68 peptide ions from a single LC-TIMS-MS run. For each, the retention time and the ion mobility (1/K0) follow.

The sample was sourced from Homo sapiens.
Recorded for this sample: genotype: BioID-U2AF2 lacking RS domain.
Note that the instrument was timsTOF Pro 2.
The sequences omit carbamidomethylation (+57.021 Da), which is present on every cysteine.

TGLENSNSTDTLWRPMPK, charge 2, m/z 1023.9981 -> 1/K0 1.221, RT 59.8 min
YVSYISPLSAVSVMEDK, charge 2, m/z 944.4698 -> 1/K0 1.131, RT 89.3 min
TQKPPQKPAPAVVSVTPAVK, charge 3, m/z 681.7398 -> 1/K0 0.949, RT 42.4 min
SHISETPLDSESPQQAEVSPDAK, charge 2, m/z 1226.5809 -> 1/K0 1.259, RT 50.8 min
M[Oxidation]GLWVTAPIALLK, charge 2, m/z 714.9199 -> 1/K0 1.027, RT 96.1 min
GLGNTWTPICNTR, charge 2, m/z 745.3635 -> 1/K0 1.017, RT 60.3 min
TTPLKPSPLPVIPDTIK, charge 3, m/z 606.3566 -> 1/K0 0.959, RT 72.3 min
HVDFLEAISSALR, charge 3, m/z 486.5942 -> 1/K0 0.838, RT 90.7 min
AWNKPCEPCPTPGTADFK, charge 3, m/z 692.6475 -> 1/K0 0.909, RT 52.0 min
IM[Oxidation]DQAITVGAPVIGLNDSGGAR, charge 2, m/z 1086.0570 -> 1/K0 1.225, RT 75.4 min
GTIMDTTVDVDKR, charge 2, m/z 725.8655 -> 1/K0 1.052, RT 48.7 min
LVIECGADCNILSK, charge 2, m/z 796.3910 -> 1/K0 1.070, RT 64.2 min
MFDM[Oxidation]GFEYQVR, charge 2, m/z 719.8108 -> 1/K0 1.010, RT 65.8 min
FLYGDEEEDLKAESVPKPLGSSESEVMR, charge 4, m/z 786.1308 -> 1/K0 0.992, RT 71.5 min
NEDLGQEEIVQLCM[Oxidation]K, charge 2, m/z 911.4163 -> 1/K0 1.127, RT 64.7 min
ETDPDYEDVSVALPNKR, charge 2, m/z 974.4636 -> 1/K0 1.159, RT 58.0 min
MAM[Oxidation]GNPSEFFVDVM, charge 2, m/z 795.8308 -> 1/K0 1.040, RT 97.3 min
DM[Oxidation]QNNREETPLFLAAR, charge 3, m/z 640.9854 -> 1/K0 0.921, RT 61.0 min
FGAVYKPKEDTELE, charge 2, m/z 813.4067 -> 1/K0 1.119, RT 49.6 min
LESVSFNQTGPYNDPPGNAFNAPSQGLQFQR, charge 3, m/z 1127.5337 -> 1/K0 1.101, RT 80.7 min
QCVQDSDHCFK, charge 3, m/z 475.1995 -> 1/K0 0.808, RT 30.5 min
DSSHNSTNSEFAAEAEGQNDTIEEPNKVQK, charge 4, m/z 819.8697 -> 1/K0 1.065, RT 49.2 min
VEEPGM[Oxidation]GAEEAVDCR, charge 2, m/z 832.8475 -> 1/K0 1.065, RT 41.6 min
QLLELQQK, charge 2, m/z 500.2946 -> 1/K0 0.875, RT 48.9 min
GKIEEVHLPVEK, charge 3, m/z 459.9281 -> 1/K0 0.804, RT 44.0 min
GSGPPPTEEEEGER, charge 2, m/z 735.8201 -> 1/K0 0.970, RT 29.2 min
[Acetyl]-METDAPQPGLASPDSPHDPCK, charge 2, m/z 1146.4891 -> 1/K0 1.247, RT 58.6 min
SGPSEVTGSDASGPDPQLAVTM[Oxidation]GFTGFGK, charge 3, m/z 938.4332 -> 1/K0 1.051, RT 79.9 min
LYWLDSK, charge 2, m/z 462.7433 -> 1/K0 0.841, RT 62.0 min
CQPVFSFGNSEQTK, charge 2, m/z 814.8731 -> 1/K0 1.080, RT 58.3 min
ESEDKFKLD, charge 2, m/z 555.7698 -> 1/K0 0.896, RT 55.4 min
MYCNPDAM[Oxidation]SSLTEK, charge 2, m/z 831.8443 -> 1/K0 1.065, RT 42.7 min
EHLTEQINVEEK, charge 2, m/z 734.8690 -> 1/K0 1.023, RT 40.5 min
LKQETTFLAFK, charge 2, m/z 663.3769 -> 1/K0 1.001, RT 58.0 min
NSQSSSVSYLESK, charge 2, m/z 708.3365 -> 1/K0 0.996, RT 39.1 min
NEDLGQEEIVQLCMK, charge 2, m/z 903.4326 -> 1/K0 1.131, RT 72.1 min
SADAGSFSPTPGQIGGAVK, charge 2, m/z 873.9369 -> 1/K0 1.100, RT 58.5 min
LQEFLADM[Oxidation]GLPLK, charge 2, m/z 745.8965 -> 1/K0 1.038, RT 77.3 min
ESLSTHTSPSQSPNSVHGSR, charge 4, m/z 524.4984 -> 1/K0 0.813, RT 24.3 min
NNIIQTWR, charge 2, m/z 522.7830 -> 1/K0 0.873, RT 54.3 min
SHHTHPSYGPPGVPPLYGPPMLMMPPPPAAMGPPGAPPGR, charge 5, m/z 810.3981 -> 1/K0 0.921, RT 86.7 min
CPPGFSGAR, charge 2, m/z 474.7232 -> 1/K0 0.838, RT 37.2 min
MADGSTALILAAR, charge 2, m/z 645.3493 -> 1/K0 1.041, RT 63.8 min
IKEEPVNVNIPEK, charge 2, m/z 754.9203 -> 1/K0 1.039, RT 49.0 min
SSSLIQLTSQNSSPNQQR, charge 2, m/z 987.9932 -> 1/K0 1.161, RT 54.9 min
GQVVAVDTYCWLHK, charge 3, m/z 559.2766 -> 1/K0 0.847, RT 65.7 min
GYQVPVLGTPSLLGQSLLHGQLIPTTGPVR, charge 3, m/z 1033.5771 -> 1/K0 1.079, RT 100.8 min
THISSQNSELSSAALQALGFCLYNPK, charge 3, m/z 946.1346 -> 1/K0 1.050, RT 88.2 min
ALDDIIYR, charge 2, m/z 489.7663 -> 1/K0 0.849, RT 61.2 min
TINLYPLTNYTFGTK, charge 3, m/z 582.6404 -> 1/K0 0.894, RT 86.2 min
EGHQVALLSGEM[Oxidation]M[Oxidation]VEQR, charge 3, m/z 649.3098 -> 1/K0 0.914, RT 49.3 min
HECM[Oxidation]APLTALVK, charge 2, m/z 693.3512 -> 1/K0 1.005, RT 51.8 min
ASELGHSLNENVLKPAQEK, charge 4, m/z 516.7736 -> 1/K0 0.870, RT 47.6 min
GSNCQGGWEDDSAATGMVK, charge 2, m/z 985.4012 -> 1/K0 1.152, RT 54.2 min
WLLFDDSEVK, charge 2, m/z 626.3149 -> 1/K0 0.950, RT 82.9 min
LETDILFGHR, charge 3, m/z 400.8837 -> 1/K0 0.759, RT 61.8 min
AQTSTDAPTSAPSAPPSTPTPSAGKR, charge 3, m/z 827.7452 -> 1/K0 0.964, RT 40.2 min
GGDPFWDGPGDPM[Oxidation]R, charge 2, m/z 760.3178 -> 1/K0 1.007, RT 61.7 min
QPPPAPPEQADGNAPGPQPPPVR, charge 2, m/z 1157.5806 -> 1/K0 1.235, RT 52.2 min
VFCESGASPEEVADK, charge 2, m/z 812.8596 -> 1/K0 1.056, RT 46.9 min
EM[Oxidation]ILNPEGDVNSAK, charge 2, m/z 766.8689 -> 1/K0 1.032, RT 51.2 min
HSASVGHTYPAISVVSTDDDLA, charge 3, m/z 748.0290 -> 1/K0 0.948, RT 66.1 min
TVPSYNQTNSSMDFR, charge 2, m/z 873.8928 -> 1/K0 1.093, RT 54.4 min
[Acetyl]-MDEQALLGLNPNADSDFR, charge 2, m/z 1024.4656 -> 1/K0 1.204, RT 94.5 min
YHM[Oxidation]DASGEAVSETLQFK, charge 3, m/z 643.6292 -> 1/K0 0.969, RT 56.7 min
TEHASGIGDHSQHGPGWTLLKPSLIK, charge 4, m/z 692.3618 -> 1/K0 1.024, RT 59.6 min
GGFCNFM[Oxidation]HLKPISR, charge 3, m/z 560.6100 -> 1/K0 0.856, RT 51.0 min
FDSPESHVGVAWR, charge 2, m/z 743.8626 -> 1/K0 1.037, RT 56.1 min